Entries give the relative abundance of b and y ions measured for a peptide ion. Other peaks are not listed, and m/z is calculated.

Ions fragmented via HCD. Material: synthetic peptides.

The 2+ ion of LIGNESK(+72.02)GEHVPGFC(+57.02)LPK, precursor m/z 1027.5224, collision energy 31
picco 147.113 int. 212 y1,
picco 227.175 int. 103 b2,
picco 244.166 int. 1000 y2,
picco 284.197 int. 91 b3,
picco 357.250 int. 167 y3,
picco 398.240 int. 71 b4,
picco 527.282 int. 15 b5,
picco 527.779 int. 21 y9^2,
picco 614.314 int. 134 b6,
picco 667.341 int. 196 b12^2,
picco 695.852 int. 22 b13^2,
picco 721.370 int. 68 y6,
picco 818.423 int. 26 y7,
picco 828.906 int. 45 y14^2,
picco 885.928 int. 37 y15^2,
picco 917.491 int. 76 y8,
picco 1000.495 int. 56 b9,
picco 1137.553 int. 246 b10,
picco 1236.622 int. 634 b11,
picco 1240.614 int. 65 y11,
picco 1537.765 int. 19 b14,
picco 1827.869 int. 20 y16

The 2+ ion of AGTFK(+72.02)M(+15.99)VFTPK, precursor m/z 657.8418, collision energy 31
picco 129.066 int. 151 b2,
picco 147.113 int. 264 y1,
picco 230.114 int. 122 b3,
picco 244.166 int. 1000 y2,
picco 345.213 int. 246 y3,
picco 543.289 int. 69 y8^2,
picco 591.350 int. 104 y5,
picco 593.812 int. 50 y9^2,
picco 622.323 int. 9 y10^2,
picco 738.385 int. 132 y6,
picco 823.402 int. 10 b7,
picco 938.502 int. 152 y7,
picco 1085.570 int. 111 y8,
picco 1186.618 int. 8 y9

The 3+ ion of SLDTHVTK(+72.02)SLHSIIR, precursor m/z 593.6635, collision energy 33
picco 175.119 int. 423 y1,
picco 201.123 int. 443 b2,
picco 288.203 int. 91 y2,
picco 313.193 int. 530 y5^2,
picco 316.150 int. 262 b3,
picco 369.735 int. 55 y6^2,
picco 401.287 int. 168 y3,
picco 413.251 int. 85 y7^2,
picco 417.198 int. 53 b4,
picco 477.748 int. 22 b8^2,
picco 488.319 int. 1000 y4,
picco 513.309 int. 239 y8^2,
picco 554.257 int. 249 b5,
picco 563.833 int. 652 y9^2,
picco 613.367 int. 628 y10^2,
picco 625.378 int. 896 y5,
picco 646.336 int. 54 b11^2,
picco 653.325 int. 183 b6,
picco 681.896 int. 621 y11^2,
picco 689.852 int. 94 b12^2,
picco 732.420 int. 302 y12^2,
picco 738.462 int. 207 y6,
picco 754.373 int. 152 b7,
picco 789.934 int. 792 y13^2,
picco 825.494 int. 598 y7,
picco 846.476 int. 42 y14^2,
picco 954.489 int. 106 b8,
picco 1025.610 int. 233 y8,
picco 1041.521 int. 137 b9,
picco 1126.658 int. 877 y9,
picco 1154.605 int. 64 b10,
picco 1225.726 int. 332 y10

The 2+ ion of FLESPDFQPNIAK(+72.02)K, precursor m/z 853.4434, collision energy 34
picco 147.113 int. 255 y1,
picco 261.160 int. 486 b2,
picco 347.229 int. 248 y2,
picco 390.202 int. 128 b3,
picco 418.266 int. 321 y3,
picco 477.234 int. 50 b4,
picco 531.350 int. 75 y4,
picco 615.330 int. 113 y10^2,
picco 645.393 int. 34 y5,
picco 658.846 int. 30 y11^2,
picco 742.446 int. 1000 y6,
picco 836.383 int. 27 b7,
picco 870.504 int. 36 y7,
picco 1017.573 int. 126 y8,
picco 1132.600 int. 103 y9,
picco 1229.652 int. 420 y10,
picco 1316.684 int. 138 y11,
picco 1445.727 int. 81 y12

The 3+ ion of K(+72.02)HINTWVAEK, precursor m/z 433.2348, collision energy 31
picco 147.113 int. 1000 y1,
picco 223.634 int. 77 y4^2,
picco 276.155 int. 529 y2,
picco 283.158 int. 192 b4^2,
picco 333.682 int. 13 b5^2,
picco 338.182 int. 534 b2,
picco 347.193 int. 789 y3,
picco 367.198 int. 43 y6^2,
picco 424.219 int. 20 y7^2,
picco 426.722 int. 19 b6^2,
picco 446.261 int. 806 y4,
picco 451.266 int. 282 b3,
picco 511.775 int. 28 b8^2,
picco 565.309 int. 198 b4,
picco 576.296 int. 12 b9^2,
picco 666.357 int. 159 b5,
picco 733.388 int. 53 y6,
picco 852.436 int. 91 b6

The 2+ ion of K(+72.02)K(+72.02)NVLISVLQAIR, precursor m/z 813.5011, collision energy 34
picco 175.119 int. 506 y1,
picco 288.203 int. 54 y2,
picco 359.240 int. 92 y3,
picco 401.239 int. 419 b2,
picco 487.299 int. 107 y4,
picco 515.282 int. 375 b3,
picco 600.383 int. 141 y5,
picco 614.351 int. 209 b4,
picco 699.451 int. 107 y6,
picco 727.435 int. 48 b5,
picco 786.483 int. 626 y7,
picco 899.567 int. 673 y8,
picco 1012.651 int. 933 y9,
picco 1111.720 int. 311 y10,
picco 1225.763 int. 1000 y11,
picco 1425.879 int. 143 y12

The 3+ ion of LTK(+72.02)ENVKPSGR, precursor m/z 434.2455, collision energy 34
picco 175.119 int. 173 y1,
picco 208.616 int. 61 y4^2,
picco 215.139 int. 66 b2,
picco 232.140 int. 29 y2,
picco 272.664 int. 25 y5^2,
picco 319.172 int. 75 y3,
picco 379.219 int. 47 y7^2,
picco 415.255 int. 16 b3,
picco 416.225 int. 1000 y4,
picco 443.741 int. 90 y8^2,
picco 543.799 int. 230 y9^2,
picco 544.320 int. 275 y5,
picco 594.323 int. 192 y10^2,
picco 643.389 int. 107 y6,
picco 658.341 int. 14 b5,
picco 757.432 int. 274 y7,
picco 886.474 int. 327 y8

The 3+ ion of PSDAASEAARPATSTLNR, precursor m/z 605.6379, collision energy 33
picco 175.119 int. 73 y1,
picco 185.092 int. 109 b2,
picco 289.162 int. 7 y2,
picco 300.119 int. 178 b3,
picco 371.156 int. 87 b4,
picco 402.246 int. 5 y3,
picco 442.193 int. 23 b5,
picco 478.725 int. 9 b10^2,
picco 503.294 int. 6 y4,
picco 508.286 int. 16 y9^2,
picco 543.804 int. 26 y10^2,
picco 579.323 int. 126 y11^2,
picco 590.326 int. 10 y5,
picco 643.844 int. 62 y12^2,
picco 687.360 int. 356 y13^2,
picco 691.373 int. 11 y6,
picco 722.879 int. 326 y14^2,
picco 758.397 int. 394 y15^2,
picco 762.410 int. 8 y7,
picco 815.911 int. 536 y16^2,
picco 859.427 int. 1000 y17^2

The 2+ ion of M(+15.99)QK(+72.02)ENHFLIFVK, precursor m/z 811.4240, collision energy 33
picco 147.113 int. 1000 y1,
picco 246.181 int. 618 y2,
picco 276.101 int. 322 b2,
picco 393.250 int. 858 y3,
picco 428.685 int. 212 b6^2,
picco 476.217 int. 178 b3,
picco 502.219 int. 303 b7^2,
picco 506.334 int. 265 y4,
picco 558.761 int. 281 b8^2,
picco 615.303 int. 281 b9^2,
picco 1116.514 int. 329 b8,
picco 1229.598 int. 423 b9

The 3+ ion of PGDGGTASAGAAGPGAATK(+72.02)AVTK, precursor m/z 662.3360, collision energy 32
picco 147.113 int. 1000 y1,
picco 155.081 int. 811 b2,
picco 248.160 int. 195 y2,
picco 327.130 int. 164 b4,
picco 347.229 int. 889 y3,
picco 395.737 int. 75 y7^2,
picco 418.266 int. 490 y4,
picco 431.256 int. 78 y8^2,
picco 508.293 int. 823 y10^2,
picco 536.803 int. 475 y11^2,
picco 556.236 int. 253 b7,
picco 643.268 int. 52 b8,
picco 714.305 int. 327 b9,
picco 719.430 int. 438 y6,
picco 771.327 int. 376 b10,
picco 790.467 int. 811 y7,
picco 801.428 int. 42 y18^2,
picco 842.364 int. 536 b11,
picco 858.450 int. 31 y20^2,
picco 861.504 int. 136 y8,
picco 869.424 int. 837 b21^2,
picco 913.401 int. 149 b12,
picco 918.525 int. 631 y9,
picco 970.422 int. 612 b13,
picco 1015.578 int. 617 y10,
picco 1072.600 int. 161 y11,
picco 1124.497 int. 147 b15,
picco 1143.637 int. 77 y12,
picco 1195.534 int. 43 b16

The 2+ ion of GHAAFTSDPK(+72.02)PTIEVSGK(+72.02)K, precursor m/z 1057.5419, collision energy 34
picco 147.113 int. 118 y1,
picco 195.088 int. 832 b2,
picco 266.125 int. 922 b3,
picco 337.162 int. 682 b4,
picco 347.229 int. 113 y2,
picco 404.250 int. 131 y3,
picco 484.230 int. 364 b5,
picco 491.282 int. 329 y4,
picco 585.278 int. 172 b6,
picco 590.351 int. 227 y5,
picco 719.393 int. 262 y6,
picco 787.337 int. 380 b8,
picco 832.477 int. 114 y7,
picco 933.525 int. 60 y8,
picco 1030.578 int. 978 y9,
picco 1084.506 int. 203 b10,
picco 1327.747 int. 1000 y11,
picco 1442.774 int. 149 y12,
picco 1524.733 int. 69 b14,
picco 1529.806 int. 128 y13,
picco 1630.853 int. 157 y14,
picco 1777.922 int. 78 y15,
picco 1848.959 int. 76 y16

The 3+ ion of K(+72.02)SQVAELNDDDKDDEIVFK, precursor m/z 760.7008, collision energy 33
picco 147.113 int. 457 y1,
picco 197.128 int. 60 y3^2,
picco 258.145 int. 35 b4^2,
picco 288.155 int. 484 b2,
picco 294.181 int. 1000 y2,
picco 393.250 int. 360 y3,
picco 416.214 int. 465 b3,
picco 497.266 int. 89 y8^2,
picco 506.334 int. 106 y4,
picco 515.282 int. 141 b4,
picco 554.780 int. 42 y9^2,
picco 635.376 int. 110 y5,
picco 669.807 int. 83 y11^2,
picco 726.828 int. 214 y12^2,
picco 750.403 int. 144 y6,
picco 783.370 int. 229 y13^2,
picco 828.446 int. 37 b7,
picco 847.891 int. 204 y14^2,
picco 865.430 int. 173 y7,
picco 883.410 int. 528 y15^2,
picco 932.944 int. 270 y16^2,
picco 942.489 int. 94 b8,
picco 993.525 int. 126 y8,
picco 996.973 int. 139 y17^2,
picco 1040.490 int. 194 y18^2,
picco 1057.516 int. 36 b9,
picco 1108.552 int. 144 y9,
picco 1223.579 int. 125 y10,
picco 1338.606 int. 124 y11,
picco 1452.649 int. 340 y12,
picco 1565.733 int. 154 y13,
picco 1694.776 int. 58 y14